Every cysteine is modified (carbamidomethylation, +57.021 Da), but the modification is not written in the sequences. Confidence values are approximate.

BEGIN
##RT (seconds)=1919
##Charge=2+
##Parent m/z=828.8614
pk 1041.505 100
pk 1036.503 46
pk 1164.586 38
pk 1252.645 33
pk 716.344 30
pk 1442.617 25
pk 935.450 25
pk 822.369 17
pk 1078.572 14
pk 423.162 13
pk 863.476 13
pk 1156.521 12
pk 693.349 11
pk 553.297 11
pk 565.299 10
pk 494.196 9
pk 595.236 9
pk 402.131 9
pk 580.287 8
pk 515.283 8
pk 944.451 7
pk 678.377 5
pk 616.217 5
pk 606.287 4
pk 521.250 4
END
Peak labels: y5 (716.344) | y7 (944.451) | y8 (1041.505) | y8^2 (521.250) | y9 (1156.521) | y12 (1442.617) | b6 (616.217)
Candidate peptides:
#1 DVGDNDPDIYYTNR, 90%
Elemental formula: C70H101N19O28; Calculated mass: 1655.7063 Da; Precursor mass error: +1.1 ppm; Intensity explained: 39%

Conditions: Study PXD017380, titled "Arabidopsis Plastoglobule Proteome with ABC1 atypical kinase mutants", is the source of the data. The biological material was derived from Arabidopsis thaliana. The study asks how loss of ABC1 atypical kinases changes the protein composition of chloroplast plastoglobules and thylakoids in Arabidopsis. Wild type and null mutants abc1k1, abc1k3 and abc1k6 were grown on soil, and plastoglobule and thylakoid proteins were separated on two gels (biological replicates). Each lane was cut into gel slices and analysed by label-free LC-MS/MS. Recorded for this sample: strain: Col-0; time: 2.5 weeks growth; medium: soil, 16 hour photoperiod. Enzyme used for proteolysis: trypsin. Note that the instrument was Q Exactive.